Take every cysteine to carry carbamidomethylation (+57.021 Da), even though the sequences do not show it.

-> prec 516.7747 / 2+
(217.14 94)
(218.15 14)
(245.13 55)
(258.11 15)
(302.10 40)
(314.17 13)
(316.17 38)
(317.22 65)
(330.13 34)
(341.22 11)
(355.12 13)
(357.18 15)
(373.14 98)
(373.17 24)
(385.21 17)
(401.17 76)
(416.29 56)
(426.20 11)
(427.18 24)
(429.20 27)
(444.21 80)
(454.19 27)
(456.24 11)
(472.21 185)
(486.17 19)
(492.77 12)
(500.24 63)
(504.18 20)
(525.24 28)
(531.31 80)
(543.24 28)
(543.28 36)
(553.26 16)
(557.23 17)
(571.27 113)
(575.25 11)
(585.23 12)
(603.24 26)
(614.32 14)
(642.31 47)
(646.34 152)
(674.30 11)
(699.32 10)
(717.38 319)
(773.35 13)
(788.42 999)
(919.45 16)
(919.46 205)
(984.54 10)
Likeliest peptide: LMAADDVVAK
Certainty: secure
PTMs: none
Calculated mass: 1031.5321 Da
Mass error: +2.6 ppm
Intensity explained: 72%
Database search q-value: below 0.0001
Precursor neutral mass: 1031.535 Da
Stretches of unproven order: A9-K10
Fragment annotation:
217.14	a2
218.15	y2
245.13	b2
258.11	int. AAD
302.10	int. ADD
314.17	int. DVV
316.17	b3
317.22	y3
330.13	int. DDV
373.14	int. AADD
385.21	int. DVVA
401.17	int. ADDV
416.29	y4
429.20	int. DDVV
531.31	y5
646.34	y6
717.38	y7
788.42	y8
919.46	y9

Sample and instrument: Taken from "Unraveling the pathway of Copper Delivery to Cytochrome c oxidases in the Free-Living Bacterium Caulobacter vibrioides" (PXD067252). The sample comes from Caulobacter vibrioides NA1000. Sample details: strain: NA1000; material: whole cells. Digestion protease: trypsin. Acquisition instrument: timsTOF Pro.